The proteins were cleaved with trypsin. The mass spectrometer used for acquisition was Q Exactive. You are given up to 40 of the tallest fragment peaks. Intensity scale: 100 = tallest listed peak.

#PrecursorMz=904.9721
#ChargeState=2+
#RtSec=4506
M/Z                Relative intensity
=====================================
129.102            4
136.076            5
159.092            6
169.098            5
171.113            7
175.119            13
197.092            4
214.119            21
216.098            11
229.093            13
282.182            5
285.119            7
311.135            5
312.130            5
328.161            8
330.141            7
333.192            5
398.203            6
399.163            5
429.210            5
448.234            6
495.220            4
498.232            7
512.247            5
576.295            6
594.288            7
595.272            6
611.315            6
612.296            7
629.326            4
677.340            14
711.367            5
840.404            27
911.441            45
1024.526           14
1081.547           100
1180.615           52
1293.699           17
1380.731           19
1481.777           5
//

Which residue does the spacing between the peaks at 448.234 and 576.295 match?
Measured gap 128.061 versus residue mass 128.059: a match to glutamine (Q).

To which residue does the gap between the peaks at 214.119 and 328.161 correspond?
The separation is 114.042, consistent with asparagine (N) at residue mass 114.043.

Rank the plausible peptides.
#1 VNNTSLVGLAYTQC[Carbamidomethyl]LR (confident)

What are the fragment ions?
imm(Y) = 136.076 | int. GL = 171.113 | y1 = 175.119 | b2-NH3 = 197.092 | b2 = 214.119 | int. NT = 216.098 | int. NN = 229.093 | b3-NH3 = 311.135 | int. NNT-H2O = 312.130 | b3 = 328.161 | int. NNT = 330.141 | b4 = 429.210 | y3 = 448.234 | b5-H2O = 498.232 | y4 = 576.295 | b6-H2O = 611.315 | b6-NH3 = 612.296 | b6 = 629.326 | y5 = 677.340 | b7-NH3 = 711.367 | y6 = 840.404 | y7 = 911.441 | y8 = 1024.526 | y9 = 1081.547 | y10 = 1180.615 | y11 = 1293.699 | y12 = 1380.731 | y13 = 1481.777

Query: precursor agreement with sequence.
The calculated m/z is 904.9698, so the error is +2.5 ppm.

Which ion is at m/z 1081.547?
m/z: 1081.547 | Ion: y9 | Description: the last 9 residues (GLAYTQCLR), charge 1+

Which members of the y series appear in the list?
y1, y3, y4, y5, y6, y7, y8, y9, y10, y11, y12 and y13.

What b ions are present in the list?
b2, b3, b4 and b6.